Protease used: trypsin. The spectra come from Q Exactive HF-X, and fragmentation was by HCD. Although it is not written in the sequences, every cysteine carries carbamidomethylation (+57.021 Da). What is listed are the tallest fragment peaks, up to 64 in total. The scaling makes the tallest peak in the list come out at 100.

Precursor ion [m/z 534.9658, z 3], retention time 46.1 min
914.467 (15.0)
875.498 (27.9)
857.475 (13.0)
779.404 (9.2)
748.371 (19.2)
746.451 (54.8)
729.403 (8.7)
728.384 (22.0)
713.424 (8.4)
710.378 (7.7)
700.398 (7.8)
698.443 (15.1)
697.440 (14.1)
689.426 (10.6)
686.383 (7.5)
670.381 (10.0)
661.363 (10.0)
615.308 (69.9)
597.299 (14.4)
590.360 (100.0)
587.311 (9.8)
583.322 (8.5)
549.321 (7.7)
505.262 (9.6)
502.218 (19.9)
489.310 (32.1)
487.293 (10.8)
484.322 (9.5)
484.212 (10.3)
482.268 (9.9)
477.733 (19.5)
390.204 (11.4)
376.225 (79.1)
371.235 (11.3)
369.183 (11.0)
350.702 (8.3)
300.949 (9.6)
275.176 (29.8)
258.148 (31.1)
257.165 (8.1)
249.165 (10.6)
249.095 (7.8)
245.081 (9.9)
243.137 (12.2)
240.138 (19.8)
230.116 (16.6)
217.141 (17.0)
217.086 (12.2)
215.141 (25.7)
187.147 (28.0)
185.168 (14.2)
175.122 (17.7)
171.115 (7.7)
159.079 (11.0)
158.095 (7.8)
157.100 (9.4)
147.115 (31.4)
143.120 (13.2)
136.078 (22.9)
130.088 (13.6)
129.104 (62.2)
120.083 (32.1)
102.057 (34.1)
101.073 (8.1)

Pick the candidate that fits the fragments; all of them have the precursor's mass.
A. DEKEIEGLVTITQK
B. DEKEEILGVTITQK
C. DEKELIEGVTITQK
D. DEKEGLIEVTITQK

DEKELIEGVTITQK, candidate C. Number of matched b and y ions: 9 for A, 9 for B, 11 for C and 8 for D.

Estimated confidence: almost certain, 99%
Peak assignments: 101.073 -> Q immonium | 102.057 -> E immonium | 129.104 -> y1-18 | 130.088 -> y1-17 | 147.115 -> y1 | 157.100 -> int. GV | 187.147 -> int. TI-28 | 215.141 -> int. TI | 217.086 -> a2 | 230.116 -> int. TQ | 243.137 -> int. EL | 245.081 -> b2 | 257.165 -> y2-18 | 258.148 -> y2-17 | 275.176 -> y2 | 371.235 -> int. KEL | 376.225 -> y3 | 484.212 -> b4-18 | 484.322 -> int. KELI | 489.310 -> y4 | 502.218 -> b4 | 587.311 -> a5 | 590.360 -> y5 | 597.299 -> b5-18 | 615.308 -> b5 | 689.426 -> y6 | 710.378 -> b6-18 | 746.451 -> y7 | 875.498 -> y8 | 914.467 -> b8